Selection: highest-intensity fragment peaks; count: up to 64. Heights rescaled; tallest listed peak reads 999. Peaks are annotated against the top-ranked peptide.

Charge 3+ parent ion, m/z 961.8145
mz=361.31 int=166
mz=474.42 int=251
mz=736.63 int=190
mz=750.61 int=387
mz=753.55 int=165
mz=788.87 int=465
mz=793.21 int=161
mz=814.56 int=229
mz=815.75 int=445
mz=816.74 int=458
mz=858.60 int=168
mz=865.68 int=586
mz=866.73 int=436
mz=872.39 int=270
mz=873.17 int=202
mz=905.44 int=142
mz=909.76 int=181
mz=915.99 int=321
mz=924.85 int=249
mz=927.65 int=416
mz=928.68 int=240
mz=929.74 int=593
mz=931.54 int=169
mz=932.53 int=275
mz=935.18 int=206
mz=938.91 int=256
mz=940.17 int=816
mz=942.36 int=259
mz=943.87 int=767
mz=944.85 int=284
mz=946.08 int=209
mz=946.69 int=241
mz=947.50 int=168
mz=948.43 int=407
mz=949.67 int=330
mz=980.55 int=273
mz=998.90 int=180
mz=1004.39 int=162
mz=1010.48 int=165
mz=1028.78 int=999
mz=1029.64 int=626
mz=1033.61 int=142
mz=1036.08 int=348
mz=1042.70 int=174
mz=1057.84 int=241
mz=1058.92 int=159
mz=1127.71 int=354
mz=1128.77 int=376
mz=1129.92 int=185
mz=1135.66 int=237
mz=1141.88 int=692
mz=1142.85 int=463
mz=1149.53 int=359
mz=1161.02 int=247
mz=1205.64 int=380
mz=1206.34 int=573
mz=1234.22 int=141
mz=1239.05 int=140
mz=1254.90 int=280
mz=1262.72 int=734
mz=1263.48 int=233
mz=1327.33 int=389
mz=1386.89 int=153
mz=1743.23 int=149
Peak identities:
361.31,y3
474.42,y4
750.61,y6
814.56,b9
815.75,b17^2+
865.68,y7
872.39,b18^2+
927.65,b10
943.87,y16^2+
1010.48,b20^2+
1028.78,y8
1029.64,y8 isotope
1127.71,b12
1141.88,y20^2+ or y9
1149.53,b22^2+
1205.64,b23^2+
1254.90,y10
1386.89,b15
Rank 1: SAPGSSDLVLAESTANEILYDYILEGR
Match probability: 0.90
Mods: none
Formula: C126H199N31O46
Backbone bonds with an ion: 13 of 26
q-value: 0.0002
Precursor neutral mass: 2882.422 Da

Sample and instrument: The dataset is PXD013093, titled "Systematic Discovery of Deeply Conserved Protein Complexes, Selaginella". Taxonomy: Selaginella moellendorffii. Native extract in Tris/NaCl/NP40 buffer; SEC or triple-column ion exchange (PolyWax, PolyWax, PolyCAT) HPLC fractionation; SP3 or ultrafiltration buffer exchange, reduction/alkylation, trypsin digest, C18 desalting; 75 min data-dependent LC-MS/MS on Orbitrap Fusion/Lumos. The sample: run type: fraction series; material: green tissue; extract: native protein extract, size exclusion chromatography; fraction: SEC fraction 04. Proteins were digested with trypsin. Source instrument: Orbitrap Fusion Lumos. Fragment tolerance: 0.5 m/z.